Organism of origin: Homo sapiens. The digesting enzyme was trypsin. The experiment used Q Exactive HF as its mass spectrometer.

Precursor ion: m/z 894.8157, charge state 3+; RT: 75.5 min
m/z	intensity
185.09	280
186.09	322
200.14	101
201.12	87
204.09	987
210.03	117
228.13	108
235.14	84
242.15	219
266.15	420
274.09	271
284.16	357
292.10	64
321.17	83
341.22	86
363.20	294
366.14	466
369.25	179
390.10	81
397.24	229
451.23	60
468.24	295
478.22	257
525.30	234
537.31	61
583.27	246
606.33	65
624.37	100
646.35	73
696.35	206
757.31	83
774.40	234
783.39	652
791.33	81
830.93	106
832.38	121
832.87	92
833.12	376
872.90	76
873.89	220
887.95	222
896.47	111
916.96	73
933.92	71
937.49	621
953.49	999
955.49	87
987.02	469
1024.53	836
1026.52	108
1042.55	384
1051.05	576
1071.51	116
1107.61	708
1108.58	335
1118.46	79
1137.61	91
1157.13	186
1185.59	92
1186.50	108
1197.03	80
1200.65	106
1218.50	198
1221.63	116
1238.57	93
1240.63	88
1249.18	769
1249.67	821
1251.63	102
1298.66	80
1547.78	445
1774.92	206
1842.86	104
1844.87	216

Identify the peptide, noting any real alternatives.
GQPSVLQVVNLPIVERPVC(triox)KDSTR (90%)

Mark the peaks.
363.20 = y3; 478.22 = y4; 606.33 = y5; 757.31 = y6; 1238.57 = y10; 1547.78 = y13; 774.40 = y13^2+; 830.93 = y14^2+; 1774.92 = y15; 887.95 = y15^2+; 937.49 = y16^2+; 987.02 = y17^2+; 1051.05 = y18^2+; 1107.61 = y19^2+; 1157.13 = y20^2+; 1200.65 = y21^2+; 1249.18 = y22^2+; 833.12 = y22^3+; 186.09 = b2; 1042.55 = y18-NH3^2+; 451.23 = b5-H2O; 266.15 = PSV-H2O internal; 284.16 = PSV internal; 341.22 = VLQ internal; 397.24 = PSVL internal; 624.37 = PSVLQV internal